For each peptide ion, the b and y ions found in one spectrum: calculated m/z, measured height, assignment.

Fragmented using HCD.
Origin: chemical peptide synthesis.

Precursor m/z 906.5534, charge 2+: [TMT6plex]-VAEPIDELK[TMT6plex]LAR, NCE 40
175.119 (35%)(y1)  246.156 (9%)(y2)
329.239 (100%)(b1)  359.240 (8%)(y3)
400.276 (82%)(b2)  479.816 (8%)(y6++)
529.318 (81%)(b3)  626.371 (9%)(b4)
642.398 (8%)(y9++)  716.498 (7%)(y4)
727.437 (13%)(b9++)  739.455 (8%)(b5)
783.979 (7%)(b10++)  829.582 (29%)(y5)
854.482 (27%)(b6)  958.625 (90%)(y6)
983.525 (10%)(b7)  1073.652 (15%)(y7)
1096.609 (6%)(b8)  1186.736 (5%)(y8)
1283.788 (94%)(y9)  1412.831 (14%)(y10)
1453.867 (3%)(b9)  1483.868 (38%)(y11)
1566.951 (2%)(b10)  1637.988 (10%)(b11)

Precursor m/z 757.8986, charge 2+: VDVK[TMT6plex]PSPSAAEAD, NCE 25
134.045 (5%)(y1)  205.082 (8%)(y2)
334.124 (3%)(y3)  405.162 (7%)(y4)
520.303 (6%)(b8++)  555.821 (21%)(b9++)
591.340 (56%)(b10++)  655.861 (100%)(b11++)
660.284 (16%)(y7)  671.429 (81%)(b4)
691.380 (71%)(b12++)  844.368 (39%)(y9)
855.514 (21%)(b6)  1039.599 (7%)(b8)
1110.636 (17%)(b9)  1181.673 (17%)(b10)

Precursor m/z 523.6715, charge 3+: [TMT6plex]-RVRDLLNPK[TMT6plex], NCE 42
193.639 (2%)(b1++)  237.168 (14%)(y2++)
321.224 (18%)(b3++)  376.276 (58%)(y1)
378.738 (25%)(b4++)  386.271 (12%)(b1)
435.280 (6%)(b5++)  473.328 (100%)(y2)
485.340 (2%)(b2)  491.822 (6%)(b6++)
548.843 (15%)(b7++)  587.371 (21%)(y3)
592.372 (9%)(y8++)  597.369 (5%)(b8++)
641.441 (3%)(b3)  700.456 (7%)(y4)
756.468 (4%)(b4)  813.540 (10%)(y5)
928.567 (3%)(y6)  1096.679 (2%)(b7)

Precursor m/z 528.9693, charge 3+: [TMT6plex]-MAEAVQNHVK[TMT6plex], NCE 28
306.705 (47%)(y3++)  361.211 (4%)(b1)
363.727 (26%)(y4++)  376.276 (99%)(y1)
427.756 (14%)(y5++)  432.248 (3%)(b2)
475.344 (100%)(y2)  477.290 (5%)(y6++)
512.809 (16%)(y7++)  555.782 (77%)(b8++)
561.290 (17%)(b3)  577.330 (2%)(y8++)
605.316 (31%)(b9++)  612.403 (30%)(y3)
612.849 (6%)(y9++)  632.328 (48%)(b4)
726.446 (22%)(y4)  731.396 (43%)(b5)
854.505 (4%)(y5)  859.455 (20%)(b6)
973.497 (28%)(b7)

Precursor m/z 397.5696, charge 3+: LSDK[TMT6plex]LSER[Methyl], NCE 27
189.135 (7%)(y1)  201.123 (6%)(b2)
316.150 (2%)(b3)  318.177 (3%)(y2)
337.208 (3%)(b4++)  405.209 (18%)(y3)
438.279 (16%)(y5++)  495.793 (48%)(y6++)
518.293 (13%)(y4)  539.309 (100%)(y7++)
673.408 (4%)(b4)

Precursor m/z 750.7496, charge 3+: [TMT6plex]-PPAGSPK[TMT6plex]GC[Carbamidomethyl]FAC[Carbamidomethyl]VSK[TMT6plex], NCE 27
327.223 (14%)(b1)  376.276 (24%)(y1)
463.308 (38%)(y2)  495.313 (7%)(b3)
547.342 (30%)(b7++)  562.376 (17%)(y3)
575.853 (12%)(b8++)  639.366 (11%)(b5)
655.868 (42%)(b9++)  722.407 (33%)(y4)
729.402 (52%)(b10++)  764.921 (41%)(b11++)
793.444 (24%)(y5)  806.441 (48%)(y10++)
844.936 (31%)(b12++)  878.468 (18%)(y12++)
894.471 (32%)(b13++)  937.987 (17%)(b14++)
940.512 (8%)(y6)  962.513 (100%)(y14++)